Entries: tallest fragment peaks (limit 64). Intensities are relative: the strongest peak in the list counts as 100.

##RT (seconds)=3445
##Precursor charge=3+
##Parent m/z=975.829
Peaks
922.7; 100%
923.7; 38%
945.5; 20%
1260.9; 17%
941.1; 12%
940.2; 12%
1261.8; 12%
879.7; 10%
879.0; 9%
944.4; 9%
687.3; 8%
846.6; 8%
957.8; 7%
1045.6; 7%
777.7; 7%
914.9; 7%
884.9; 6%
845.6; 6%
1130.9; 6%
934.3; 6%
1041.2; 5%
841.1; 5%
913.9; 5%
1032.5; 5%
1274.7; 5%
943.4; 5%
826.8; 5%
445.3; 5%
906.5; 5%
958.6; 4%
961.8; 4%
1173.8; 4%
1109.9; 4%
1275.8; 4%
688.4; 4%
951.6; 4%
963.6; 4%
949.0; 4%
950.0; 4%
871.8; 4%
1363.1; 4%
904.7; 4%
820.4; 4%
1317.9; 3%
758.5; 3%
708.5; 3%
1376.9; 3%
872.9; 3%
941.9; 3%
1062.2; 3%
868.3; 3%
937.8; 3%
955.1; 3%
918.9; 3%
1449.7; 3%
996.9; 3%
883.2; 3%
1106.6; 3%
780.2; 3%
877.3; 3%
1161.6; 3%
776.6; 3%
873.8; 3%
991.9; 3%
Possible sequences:
1. YKNPYHNQIHAADVTQTVHC[Carbamidomethyl]FLLR (prob. 0.99)
Elemental formula: C131H197N39O36S
Bond coverage: 9 of 23
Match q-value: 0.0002
Source protein: Dual specificity calcium/calmodulin-dependent 3',5'-cyclic nucleotide phosphodiesterase 1B (Pde1b, Q01065)
Observed mass: 2924.465 Da
Order not shown by the fragments: Y1-K2, P4-H6, N7-D13, Q16-T17, C20-R24
Ions assigned:
y11++ 687.3
y5 708.5
y6 845.6
y22+++ 879.0
y16++ or b16++ 941.1
y7 944.4
b18++ 1041.2
y18++ 1062.2
y9 1173.8
y21++ 1260.9
y10 1274.7
y10 M+1 1275.8

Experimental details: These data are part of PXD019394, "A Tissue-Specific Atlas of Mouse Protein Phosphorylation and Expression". The sample was obtained from Mus musculus. Sample details: run type: fraction series; material: brain; extract: whole proteome, in-gel tryptic digest; fraction: 7. The proteins had been digested by trypsin. Spectra were recorded on LTQ Orbitrap using CID fragmentation. Low-resolution MS/MS; allow 0.5 m/z on fragment masses.